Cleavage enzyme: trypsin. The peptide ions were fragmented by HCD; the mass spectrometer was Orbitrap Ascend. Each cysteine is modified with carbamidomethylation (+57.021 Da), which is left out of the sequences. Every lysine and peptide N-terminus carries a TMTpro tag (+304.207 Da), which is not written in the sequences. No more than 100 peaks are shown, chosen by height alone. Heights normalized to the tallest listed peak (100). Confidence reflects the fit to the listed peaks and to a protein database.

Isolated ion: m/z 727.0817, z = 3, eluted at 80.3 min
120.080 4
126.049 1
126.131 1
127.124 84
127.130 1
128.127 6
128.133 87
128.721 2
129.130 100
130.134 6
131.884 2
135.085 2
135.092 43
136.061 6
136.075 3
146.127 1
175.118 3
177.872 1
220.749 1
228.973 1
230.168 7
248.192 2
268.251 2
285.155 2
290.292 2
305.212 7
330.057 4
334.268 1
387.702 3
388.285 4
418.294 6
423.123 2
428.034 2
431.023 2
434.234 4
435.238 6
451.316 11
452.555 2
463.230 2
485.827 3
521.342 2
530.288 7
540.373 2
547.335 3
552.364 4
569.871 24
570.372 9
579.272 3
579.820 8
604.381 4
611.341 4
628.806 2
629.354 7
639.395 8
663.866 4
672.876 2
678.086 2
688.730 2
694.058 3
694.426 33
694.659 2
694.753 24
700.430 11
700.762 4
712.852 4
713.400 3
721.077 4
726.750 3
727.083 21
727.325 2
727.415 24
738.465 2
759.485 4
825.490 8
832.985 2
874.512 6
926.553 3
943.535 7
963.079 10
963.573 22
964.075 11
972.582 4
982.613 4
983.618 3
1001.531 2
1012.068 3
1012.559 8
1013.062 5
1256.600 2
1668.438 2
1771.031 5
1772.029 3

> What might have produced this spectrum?
IEVLDS(+79.97)PASKK (secure, 99%)

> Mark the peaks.
126.131 tag reporter, 127.124 tag reporter, 127.130 tag reporter, 128.127 tag reporter, 128.133 tag reporter, 129.130 tag reporter, 130.134 tag reporter, 305.212 cleaved tag, 418.294 b1, 423.123 S(+79.97)PAS internal, 451.316 y1, 485.827 y3 2+, 521.342 y4 2+, 547.335 b2, 569.871 y5 2+, 570.372 y5 2+ M+1, 604.381 y6-H3PO4 2+, 694.426 precursor-H3PO4 3+, 721.077 precursor-H2O 3+, 727.083 precursor 3+, 727.415 precursor 3+ M+1, 759.485 b4, 874.512 b5, 943.535 b6-H3PO4